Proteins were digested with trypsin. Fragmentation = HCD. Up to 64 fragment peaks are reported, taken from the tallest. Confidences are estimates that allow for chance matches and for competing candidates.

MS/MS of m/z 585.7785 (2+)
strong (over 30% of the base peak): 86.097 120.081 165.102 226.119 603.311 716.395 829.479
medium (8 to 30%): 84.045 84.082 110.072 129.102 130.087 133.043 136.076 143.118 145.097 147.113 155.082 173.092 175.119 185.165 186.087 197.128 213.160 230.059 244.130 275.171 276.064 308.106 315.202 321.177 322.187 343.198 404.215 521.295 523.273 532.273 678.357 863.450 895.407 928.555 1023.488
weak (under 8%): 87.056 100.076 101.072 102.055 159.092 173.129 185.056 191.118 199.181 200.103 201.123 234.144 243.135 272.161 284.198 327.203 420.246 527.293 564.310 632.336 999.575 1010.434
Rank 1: FC(cam)DNLTVSSK, probability 0.99
Modified residues: carbamidomethylation on C2
Elemental formula: C49H79N13O18S
Monoisotopic mass: 1169.5387 Da
Explained intensity: 32%
Backbone bonds with an ion: 7 of 9
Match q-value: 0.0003
Order not fixed by the main ion series: D3-L5
Annotation: 147.113 is y1, 234.144 is y2, 321.177 is y3, 420.246 is y4, 521.295 is y5, 863.450 is y8, 1023.488 is y9, 308.106 is b2, 129.102 is y1-H2O, 130.087 is y1-NH3, 84.082 is imm(K-NH3), 86.097 is imm(L/I), 87.056 is imm(N), 120.081 is imm(F), 133.043 is imm(C(cam))
Looks chimeric with: ATAVLLAQEGAK (2+), giving 173.092 is b2, 244.130 is b3, 275.171 is y3, 343.198 is b4, 404.215 is y4, 532.273 is y5, 603.311 is y6, 716.395 is y7, 829.479 is y8